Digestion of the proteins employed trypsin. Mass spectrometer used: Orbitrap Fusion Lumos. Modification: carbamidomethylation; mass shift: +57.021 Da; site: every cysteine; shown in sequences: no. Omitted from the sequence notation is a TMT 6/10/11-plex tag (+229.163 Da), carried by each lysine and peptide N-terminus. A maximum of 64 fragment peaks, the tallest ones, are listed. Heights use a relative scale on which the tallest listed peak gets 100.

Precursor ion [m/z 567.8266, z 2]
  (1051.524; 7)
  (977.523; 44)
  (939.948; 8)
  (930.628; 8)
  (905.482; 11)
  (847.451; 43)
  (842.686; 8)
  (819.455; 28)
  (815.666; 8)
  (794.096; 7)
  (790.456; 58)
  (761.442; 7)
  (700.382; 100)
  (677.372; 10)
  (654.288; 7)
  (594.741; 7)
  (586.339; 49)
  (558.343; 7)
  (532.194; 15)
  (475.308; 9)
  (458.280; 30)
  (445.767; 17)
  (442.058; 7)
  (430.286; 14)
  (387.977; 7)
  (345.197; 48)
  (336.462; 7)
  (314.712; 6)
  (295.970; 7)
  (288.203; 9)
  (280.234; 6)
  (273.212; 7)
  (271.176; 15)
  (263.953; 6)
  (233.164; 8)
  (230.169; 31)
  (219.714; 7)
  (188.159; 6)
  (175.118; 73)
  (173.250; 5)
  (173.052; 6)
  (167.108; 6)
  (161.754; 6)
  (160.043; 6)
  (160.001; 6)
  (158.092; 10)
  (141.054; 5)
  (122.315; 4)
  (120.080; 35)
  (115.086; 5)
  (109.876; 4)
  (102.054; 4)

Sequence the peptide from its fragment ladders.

The precursor at m/z 567.8266 with charge 2+ has a neutral mass of 1133.639 Da.

Reading from the C-terminal end, the y series starts at water plus a proton (19.018):
y1 175.118: +156.100 = R
y2 288.203: +113.085 = L/I
y? 677.372: +389.169 = residues left unassigned
y? 790.456: +113.084 = L/I
From the last y ion to the whole peptide (MH+): 344.19 = D with the terminal +229.16

b series, reading in from the N-terminus, initial value a proton (1.007):
b1 345.197: +344.190 = D with the terminal +229.16
b2 458.280: +113.083 = L/I
b3 586.339: +128.059 = Q
b4 700.382: +114.043 = N
b5 847.451: +147.069 = F
Between the last b ion and the whole peptide (MH+ - H2O): 269.18 = a gap that could be L/I + R

The matched peptide is DLQNFLR, calculated mass 1133.640 Da. The ladders do not distinguish L from I.

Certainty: 99%
Peak labels: 120.080: immonium F; 158.092: y1-NH3; 175.118: y1; 230.169: cleaved tag; 271.176: y2-NH3; 288.203: y2; 345.197: b1; 430.286: a2; 458.280: b2; 558.343: a3; 586.339: b3; 677.372: y5; 700.382: b4; 790.456: y6; 819.455: a5; 847.451: b5